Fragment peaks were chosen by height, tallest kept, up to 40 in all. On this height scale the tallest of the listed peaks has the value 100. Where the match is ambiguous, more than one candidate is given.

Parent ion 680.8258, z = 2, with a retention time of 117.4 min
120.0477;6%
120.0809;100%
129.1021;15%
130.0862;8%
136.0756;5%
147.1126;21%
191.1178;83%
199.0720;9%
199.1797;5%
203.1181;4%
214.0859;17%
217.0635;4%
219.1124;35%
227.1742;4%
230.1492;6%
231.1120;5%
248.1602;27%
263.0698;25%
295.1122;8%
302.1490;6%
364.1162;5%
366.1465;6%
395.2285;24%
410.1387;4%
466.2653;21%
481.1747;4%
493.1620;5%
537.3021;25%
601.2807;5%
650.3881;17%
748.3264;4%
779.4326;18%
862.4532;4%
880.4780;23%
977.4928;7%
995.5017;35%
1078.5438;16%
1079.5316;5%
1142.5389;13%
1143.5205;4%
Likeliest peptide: AFM[Oxidation]DTELAAFTK
Reliability: 99%
PTMs: oxidation on M3
Elemental formula: C61H93N13O20S
Matched intensity: 87%
Cleavages seen: 10 of 11
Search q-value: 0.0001
Protein match: Protein S100 (S100A11, A0A674G793)
Taxon: Taeniopygia guttata
Order not fixed by the main ion series: A1-F2
Assignments:
Imm-F	120.0809
a2	191.1178
y9	995.5017
b2	219.1124
y2	248.1602
y5	537.3021
internal M[Oxidation]D	263.0698
y3	395.2285
y8	880.4780
y4	466.2653
y1	147.1126
y7	779.4326
y6	650.3881
y10-CH4SO	1078.5438
y1-H2O	129.1021
y10	1142.5389
y1-NH3	130.0862
internal FM[Oxidation]	295.1122
y9-H2O	977.4928
y2-H2O	230.1492
b3-CH4SO	302.1490
b3	366.1465
internal M[Oxidation]DT	364.1162
internal M[Oxidation]DTE	493.1620
b4	481.1747
internal FM[Oxidation]D	410.1387

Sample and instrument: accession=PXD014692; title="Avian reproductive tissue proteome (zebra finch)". The origin of the sample is Taeniopygia guttata. Sample details: run type: fraction series; extract: RIPA buffer protein extract, SDS-PAGE in-gel tryptic digest. Peptides were produced with trypsin as the protease. Fragmentation was carried out by HCD, with Q Exactive as the instrument.